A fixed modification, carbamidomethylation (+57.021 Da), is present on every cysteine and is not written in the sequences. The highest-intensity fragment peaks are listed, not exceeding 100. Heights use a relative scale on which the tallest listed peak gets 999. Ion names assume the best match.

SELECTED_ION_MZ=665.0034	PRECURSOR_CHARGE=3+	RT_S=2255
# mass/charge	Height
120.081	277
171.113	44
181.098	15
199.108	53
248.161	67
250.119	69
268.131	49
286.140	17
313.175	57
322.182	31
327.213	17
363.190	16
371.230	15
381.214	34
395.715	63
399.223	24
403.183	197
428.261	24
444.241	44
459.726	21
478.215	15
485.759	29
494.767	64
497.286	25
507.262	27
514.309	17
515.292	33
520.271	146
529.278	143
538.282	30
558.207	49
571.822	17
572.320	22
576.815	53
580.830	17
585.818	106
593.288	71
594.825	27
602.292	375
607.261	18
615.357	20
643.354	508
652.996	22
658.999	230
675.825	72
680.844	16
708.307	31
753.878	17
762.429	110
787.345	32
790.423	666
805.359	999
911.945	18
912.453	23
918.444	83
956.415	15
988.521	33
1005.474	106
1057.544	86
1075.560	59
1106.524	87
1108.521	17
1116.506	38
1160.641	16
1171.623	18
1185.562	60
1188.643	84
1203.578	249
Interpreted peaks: y2 at 248.161 | y3 at 363.190 | y4 at 478.215 | y5 at 607.261 | y6 at 708.307 | y7 at 805.359 | y7²⁺ at 403.183 | y8 at 918.444 | y8²⁺ at 459.726 | y9 at 1005.474 | y10 at 1106.524 | y11 at 1203.578 | y11²⁺ at 602.292 | y12²⁺ at 675.825 | b3 at 327.213 | b4 at 428.261 | b5 at 515.292 | b6 at 643.354 | b6²⁺ at 322.182 | b7 at 790.423 | b7²⁺ at 395.715 | b8²⁺ at 444.241 | b9 at 988.521 | b9²⁺ at 494.767 | b10 at 1075.560 | b10²⁺ at 538.282 | b11 at 1188.643 | b11²⁺ at 594.825 | y7-H2O at 787.345 | y11-H2O at 1185.562 | y11-H2O²⁺ at 593.288 | b5-H2O at 497.286 | b6-H2O²⁺ at 313.175 | b9-H2O²⁺ at 485.759 | b10-H2O at 1057.544 | b10-H2O²⁺ at 529.278 | b11-NH3 at 1171.623 | b11-H2O²⁺ at 585.818 | a6 at 615.357 | a7 at 762.429 | a11 at 1160.641 | precursor-H2O³⁺ at 658.999 | internal AV at 171.113 | internal PT-H2O at 181.098 | internal PT at 199.108 | internal PTS-H2O at 268.131 | internal PTS at 286.140 | internal PTSL at 399.223 | internal PTEDD at 558.207 | imm. F at 120.081
Peptide: RAVTSQFPTSLPTEDDTK (0.99)
Molecular formula: C85H137N23O32; Monoisotopic mass: 1991.9800 Da; Error: +4.2 ppm; Bond coverage: 14 of 17; Order taken from the database: R1-V3, T17-K18

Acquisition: The sample analysed here came from Homo sapiens. The peptides result from digestion with trypsin. Fragmentation was carried out by HCD.